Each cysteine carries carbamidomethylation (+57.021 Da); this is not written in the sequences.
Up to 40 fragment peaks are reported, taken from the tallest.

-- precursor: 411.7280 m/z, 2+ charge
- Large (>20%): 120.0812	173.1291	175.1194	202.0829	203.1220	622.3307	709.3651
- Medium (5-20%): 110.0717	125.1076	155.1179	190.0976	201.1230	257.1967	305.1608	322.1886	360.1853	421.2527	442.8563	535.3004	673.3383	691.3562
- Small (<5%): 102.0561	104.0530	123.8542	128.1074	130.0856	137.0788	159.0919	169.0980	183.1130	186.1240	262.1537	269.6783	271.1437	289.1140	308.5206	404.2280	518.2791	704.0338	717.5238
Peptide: LSSNVFR 0.99
Modified residues: none; Theoretical neutral mass: 821.4396 Da; Precursor error: +2.3 ppm; Bond coverage: 6 of 6; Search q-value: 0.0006; Neutral mass: 821.441 Da
Fragment annotation:
- immonium F, 120.08
- a2, 173.13
- y1, 175.12
- b2-H2O, 183.11
- b2, 201.12
- internal SN, 202.08
- internal SSN, 289.11
- y2-NH3, 305.16
- y2, 322.19
- y3-NH3, 404.23
- y3, 421.25
- y4-NH3, 518.28
- y4, 535.30
- y5, 622.33
- y6-H2O, 691.36
- y6, 709.37

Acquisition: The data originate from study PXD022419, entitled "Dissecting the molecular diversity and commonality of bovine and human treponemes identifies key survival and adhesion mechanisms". Comparative genomics of bovine digital dermatitis treponemes, human treponemes and a bovine gastrointestinal treponeme, supported by shotgun proteomics of the sequenced strains grown in routine culture. Proteomes were used to confirm expression of genes unique to bovine strains, such as the phosphate utilisation cluster and the mannuronic acid sugar pathway. Recorded for this sample: material: cell pellet. Proteolysis was carried out with trypsin. Tandem mass spectra were obtained on Q Exactive.